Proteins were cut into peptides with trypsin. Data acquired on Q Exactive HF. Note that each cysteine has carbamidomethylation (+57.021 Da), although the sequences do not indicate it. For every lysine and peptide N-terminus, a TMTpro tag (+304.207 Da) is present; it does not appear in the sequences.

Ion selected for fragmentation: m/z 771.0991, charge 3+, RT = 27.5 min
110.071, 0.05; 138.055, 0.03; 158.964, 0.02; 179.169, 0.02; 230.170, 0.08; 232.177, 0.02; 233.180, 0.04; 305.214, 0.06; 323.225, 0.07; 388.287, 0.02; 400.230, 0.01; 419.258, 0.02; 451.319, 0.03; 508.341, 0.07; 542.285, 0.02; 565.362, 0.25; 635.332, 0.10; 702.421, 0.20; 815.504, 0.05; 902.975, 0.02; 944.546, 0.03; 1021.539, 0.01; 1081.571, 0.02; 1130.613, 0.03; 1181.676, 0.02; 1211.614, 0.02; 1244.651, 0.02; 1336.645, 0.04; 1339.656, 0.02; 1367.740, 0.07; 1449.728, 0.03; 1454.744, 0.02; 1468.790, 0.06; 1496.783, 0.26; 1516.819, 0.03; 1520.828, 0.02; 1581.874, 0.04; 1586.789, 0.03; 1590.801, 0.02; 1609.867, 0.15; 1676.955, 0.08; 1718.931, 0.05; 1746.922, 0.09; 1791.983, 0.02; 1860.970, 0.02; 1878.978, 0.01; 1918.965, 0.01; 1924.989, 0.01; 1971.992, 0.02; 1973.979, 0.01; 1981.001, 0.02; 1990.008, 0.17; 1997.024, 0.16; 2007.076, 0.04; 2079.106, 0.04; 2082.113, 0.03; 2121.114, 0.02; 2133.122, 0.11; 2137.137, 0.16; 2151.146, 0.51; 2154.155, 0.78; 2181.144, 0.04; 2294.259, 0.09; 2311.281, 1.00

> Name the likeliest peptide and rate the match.
  NTDKNGEELHGGK, 99%

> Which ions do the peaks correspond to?
110.07 = imm. H, 305.21 = intact tag, 419.26 = b1, 451.32 = y1, 508.34 = y2, 565.36 = y3, 635.33 = b3, 702.42 = y4, 815.50 = y5, 944.55 = y6, 1130.61 = y8, 1181.68 = b5, 1244.65 = y9, 1367.74 = b7, 1468.79 = a8, 1496.78 = b8, 1581.87 = a9, 1609.87 = b9, 1676.96 = y10, 1718.93 = a10, 1746.92 = b10, 1791.98 = y11, 1860.97 = b12, 2311.28 = precursor

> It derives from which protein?
Vacuolar protein sorting-associated protein 35 (Vps35, A0A8I6AI89), residues 682 to 694.

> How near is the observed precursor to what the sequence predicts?
Computed m/z 771.0989, giving +0.2 ppm error.

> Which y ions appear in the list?
y1, y2, y3, y4, y5, y6, y8, y9, y10 and y11.

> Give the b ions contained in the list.
b1, b3, b5, b7, b8, b9, b10 and b12.